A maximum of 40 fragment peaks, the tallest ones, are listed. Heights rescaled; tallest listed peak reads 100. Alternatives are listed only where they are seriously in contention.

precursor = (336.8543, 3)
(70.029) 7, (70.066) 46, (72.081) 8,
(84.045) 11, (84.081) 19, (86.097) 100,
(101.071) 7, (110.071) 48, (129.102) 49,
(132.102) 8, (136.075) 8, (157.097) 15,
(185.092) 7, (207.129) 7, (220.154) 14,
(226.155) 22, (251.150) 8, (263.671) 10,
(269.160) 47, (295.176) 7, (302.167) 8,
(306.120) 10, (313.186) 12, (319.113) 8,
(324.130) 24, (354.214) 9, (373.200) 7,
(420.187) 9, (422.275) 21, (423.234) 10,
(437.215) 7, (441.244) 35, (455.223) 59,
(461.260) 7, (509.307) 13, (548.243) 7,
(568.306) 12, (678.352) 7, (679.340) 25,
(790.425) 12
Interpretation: SPKQIGEHL
ID confidence: very strong
Other candidates: nothing close
Theoretical neutral mass: 1007.5400 Da; Precursor error: +1.1 ppm; Share of listed intensity explained: 75%; Bonds covered: 7 of 8; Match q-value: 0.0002; Protein match: Mitochondrial outer membrane protein SLC25A46 (SLC25A46, Q96AG3); Taxon: Homo sapiens; Measured neutral mass: 1007.541 Da; Stretches of unproven order: G6-E7
Matched peaks: y1+ (132.102), y2+ (269.160), y4+ (455.223), y5+ (568.306), y8++ (461.260), b2+ (185.092), b3+ (313.186), b3++ (157.097), b4+ (441.244), y2-H2O+ (251.150), y4-H2O+ (437.215), y6-H2O+ (678.352), y6-NH3+ (679.340), b3-H2O+ (295.176), b4-H2O+ (423.234), PK internal (226.155), GEH-H2O internal (306.120), GEH internal (324.130), PKQ internal (354.214), immonium P (70.066), immonium E-H2O (84.045), immonium K-NH3 (84.081), immonium L/I (86.097), immonium Q (101.071), immonium H (110.071)

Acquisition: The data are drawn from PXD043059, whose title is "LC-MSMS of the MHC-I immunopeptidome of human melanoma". Organism: Homo sapiens. Sample details: extract: MHC class I immunoprecipitated peptides. The peptides were analyzed without enzymatic digestion. The spectra were recorded on orbitrap.